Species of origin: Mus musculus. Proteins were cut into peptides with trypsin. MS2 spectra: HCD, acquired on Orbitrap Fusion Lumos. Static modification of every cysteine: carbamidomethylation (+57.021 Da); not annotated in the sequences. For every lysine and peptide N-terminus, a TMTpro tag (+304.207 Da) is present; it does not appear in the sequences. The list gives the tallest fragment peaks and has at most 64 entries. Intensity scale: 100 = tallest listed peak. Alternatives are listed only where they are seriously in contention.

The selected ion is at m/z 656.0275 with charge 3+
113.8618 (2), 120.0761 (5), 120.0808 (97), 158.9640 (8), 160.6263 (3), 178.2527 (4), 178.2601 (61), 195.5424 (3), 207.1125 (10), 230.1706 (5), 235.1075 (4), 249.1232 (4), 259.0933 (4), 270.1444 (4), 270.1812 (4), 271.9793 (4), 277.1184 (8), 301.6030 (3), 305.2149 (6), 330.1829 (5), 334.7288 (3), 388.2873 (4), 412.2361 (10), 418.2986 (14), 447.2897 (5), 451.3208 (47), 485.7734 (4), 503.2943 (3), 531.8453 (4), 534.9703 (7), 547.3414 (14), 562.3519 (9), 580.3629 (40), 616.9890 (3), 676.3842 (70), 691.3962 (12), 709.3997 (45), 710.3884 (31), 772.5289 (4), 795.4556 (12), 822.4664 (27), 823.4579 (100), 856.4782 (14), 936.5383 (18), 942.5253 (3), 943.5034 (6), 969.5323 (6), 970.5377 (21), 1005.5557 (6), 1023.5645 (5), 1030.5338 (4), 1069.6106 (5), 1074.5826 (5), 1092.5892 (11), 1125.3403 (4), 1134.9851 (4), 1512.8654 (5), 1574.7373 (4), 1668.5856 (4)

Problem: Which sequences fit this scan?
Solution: IEEFLSSFEEK (prob. 99%)

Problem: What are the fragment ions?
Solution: 823.4579 is b4, 120.0808 is imm(F), 676.3842 is b3, 451.3208 is y1, 709.3997 is y3, 580.3629 is y2, 936.5383 is b5, 418.2986 is b1, 547.3414 is b2, 856.4782 is y4, 691.3962 is y3-H2O, 795.4556 is a4, 1092.5892 is b7-H2O, 207.1125 is int SF-CO, 562.3519 is y2-H2O, 277.1184 is int EF, 1005.5557 is b6-H2O, 943.5034 is y5, 305.2149 is tag ion, 1023.5645 is b6, 1030.5338 is y6, 259.0933 is int EE, 235.1075 is int SF, 249.1232 is int EF-CO